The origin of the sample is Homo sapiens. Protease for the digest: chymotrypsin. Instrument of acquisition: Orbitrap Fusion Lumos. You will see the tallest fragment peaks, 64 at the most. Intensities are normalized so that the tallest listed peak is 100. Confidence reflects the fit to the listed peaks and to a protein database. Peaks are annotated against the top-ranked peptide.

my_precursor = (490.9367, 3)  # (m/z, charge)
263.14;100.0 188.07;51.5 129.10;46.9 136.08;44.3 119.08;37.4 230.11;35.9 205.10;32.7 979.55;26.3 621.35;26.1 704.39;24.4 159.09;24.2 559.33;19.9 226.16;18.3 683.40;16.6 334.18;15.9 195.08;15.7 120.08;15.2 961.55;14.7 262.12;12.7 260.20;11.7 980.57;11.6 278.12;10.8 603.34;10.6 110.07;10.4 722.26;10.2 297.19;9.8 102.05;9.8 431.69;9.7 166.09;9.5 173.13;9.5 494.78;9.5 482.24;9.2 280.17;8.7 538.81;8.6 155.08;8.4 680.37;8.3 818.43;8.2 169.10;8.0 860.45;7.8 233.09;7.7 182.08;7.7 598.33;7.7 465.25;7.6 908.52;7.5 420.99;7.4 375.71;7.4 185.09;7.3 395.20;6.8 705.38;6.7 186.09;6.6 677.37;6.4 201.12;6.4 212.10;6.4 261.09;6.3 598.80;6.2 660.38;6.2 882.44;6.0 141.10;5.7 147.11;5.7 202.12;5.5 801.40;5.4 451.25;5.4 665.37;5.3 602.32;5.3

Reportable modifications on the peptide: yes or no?
Nope.

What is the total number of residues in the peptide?
Residues: 14.

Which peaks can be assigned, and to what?
166.09 y1 +F; 263.14 y2 +P; 334.18 y3 +A; 559.33 y5 +PK; 280.17 y5²⁺; 660.38 y6 +T; 860.45 y8 +AE; 494.78 y9²⁺ +K; 621.35 y12²⁺ +GPV; 230.11 b2 +TQ; 212.10 b2-H2O; 465.25 b5-H2O; 665.37 b7-NH3; 202.12 a2; 297.19 PKA internal; 102.05 imm E; 120.08 imm F

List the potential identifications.
TQGPVKAETPKAPF (near certain, 99%)

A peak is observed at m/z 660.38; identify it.
The peak at m/z 660.38 is assigned to y6, which represents the last 6 residues (TPKAPF), charge 1+.

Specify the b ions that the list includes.
b2.

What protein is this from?
IQ domain-containing protein N (IQCN, Q9H0B3), residues 314 to 327.